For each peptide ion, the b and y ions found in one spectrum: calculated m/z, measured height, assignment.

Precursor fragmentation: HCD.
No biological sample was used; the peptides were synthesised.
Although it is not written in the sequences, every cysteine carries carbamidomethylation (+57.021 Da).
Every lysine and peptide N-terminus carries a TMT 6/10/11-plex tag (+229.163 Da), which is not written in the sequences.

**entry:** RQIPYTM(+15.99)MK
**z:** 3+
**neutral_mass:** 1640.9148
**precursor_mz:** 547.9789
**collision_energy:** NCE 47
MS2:
193.639=380 (b1 2+)
257.669=696 (b2 2+)
314.211=240 (b3 2+)
362.737=620 (b4 2+)
376.276=1000 (y1)
386.271=646 (b1)
444.269=304 (b5 2+)
494.793=190 (b6 2+)
514.330=316 (b2)
627.414=228 (b3)
654.352=38 (y3)
724.467=38 (b4)
887.530=127 (b5)
988.578=38 (b6)
1266.654=63 (b8)

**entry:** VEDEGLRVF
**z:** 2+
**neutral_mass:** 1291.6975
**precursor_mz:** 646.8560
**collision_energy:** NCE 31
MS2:
166.086=60 (y1)
265.155=40 (y2)
329.239=120 (b1)
458.281=80 (b2)
514.782=420 (b7 2+)
564.317=150 (b8 2+)
573.308=1000 (b3)
591.361=220 (y5)
702.351=200 (b4)
720.404=590 (y6)
759.372=230 (b5)
835.431=130 (y7)
872.456=170 (b6)
964.473=210 (y8)

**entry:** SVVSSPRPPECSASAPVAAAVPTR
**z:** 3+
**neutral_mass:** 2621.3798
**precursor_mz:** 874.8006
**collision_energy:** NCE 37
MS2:
175.119=480 (y1)
272.166=10 (y5 2+)
317.202=460 (b1)
373.219=450 (y3)
416.271=420 (b2)
441.264=40 (y9 2+)
471.782=400 (b7 2+)
472.288=240 (y4)
515.339=380 (b3)
520.298=40 (y11 2+)
543.325=90 (y5)
602.371=270 (b4)
614.362=110 (y6)
633.356=220 (b10 2+)
685.399=220 (y7)
689.403=400 (b5)
713.372=90 (b11 2+)
756.888=110 (b12 2+)
784.468=100 (y8)
786.456=60 (b6)
792.396=150 (y16 2+)
835.922=310 (b14 2+)
840.922=520 (y17 2+)
871.441=1000 (b15 2+)
881.520=610 (y9)
918.973=30 (y18 2+)
919.967=90 (b16 2+)
942.557=80 (b7)
952.557=180 (y10)
967.499=210 (y19 2+)
969.501=300 (b17 2+)
1005.020=370 (b18 2+)
1011.015=100 (y20 2+)
1039.589=210 (y11)
1040.538=450 (b19 2+)
1054.531=340 (y21 2+)
1076.057=310 (b20 2+)
1104.066=360 (y22 2+)
1110.627=170 (y12)
1125.591=80 (b21 2+)
1153.600=260 (y23 2+)
1224.641=200 (b23 2+)
1357.689=210 (y14)
1486.732=60 (y15)
1583.785=110 (y16)
1680.837=300 (y17)
1741.874=50 (b15)

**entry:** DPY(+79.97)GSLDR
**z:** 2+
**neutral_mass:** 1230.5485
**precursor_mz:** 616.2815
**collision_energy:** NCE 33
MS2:
175.119=440 (y1)
290.146=50 (y2)
345.197=1000 (b1)
403.230=30 (y3)
442.250=20 (b2)
444.187=40 (y7 2+)
490.262=10 (y4)
547.283=20 (y5)
685.280=20 (b3)
742.301=10 (b4)
829.333=40 (b5)
887.366=530 (y7)
942.417=30 (b6)
1057.444=130 (b7)

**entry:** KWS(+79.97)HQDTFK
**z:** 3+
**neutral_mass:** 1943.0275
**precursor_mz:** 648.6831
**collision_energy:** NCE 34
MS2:
294.218=230 (b1 2+)
376.276=880 (y1)
387.257=260 (b2 2+)
502.772=120 (y6 2+)
523.344=350 (y2)
587.428=270 (b1)
603.315=70 (b5 2+)
624.392=1000 (y3)
660.829=90 (b6 2+)
739.419=640 (y4)
773.507=90 (b2)
867.477=300 (y5)
1004.536=200 (y6)

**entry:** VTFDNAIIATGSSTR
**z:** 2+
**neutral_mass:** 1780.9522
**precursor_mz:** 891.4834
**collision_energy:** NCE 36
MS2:
175.119=370 (y1)
276.167=100 (y2)
329.239=1000 (b1)
363.199=60 (y3)
430.286=440 (b2)
450.231=60 (y4)
507.252=150 (y5)
577.355=150 (b3)
608.300=150 (y6)
679.337=280 (y7)
692.382=740 (b4)
792.421=260 (y8)
806.425=320 (b5)
877.462=660 (b6)
905.505=160 (y9)
976.542=150 (y10)
990.546=450 (b7)
1090.585=610 (y11)
1103.630=120 (b8)
1174.667=60 (b9)
1205.612=120 (y12)
1352.680=110 (y13)
1453.728=180 (y14)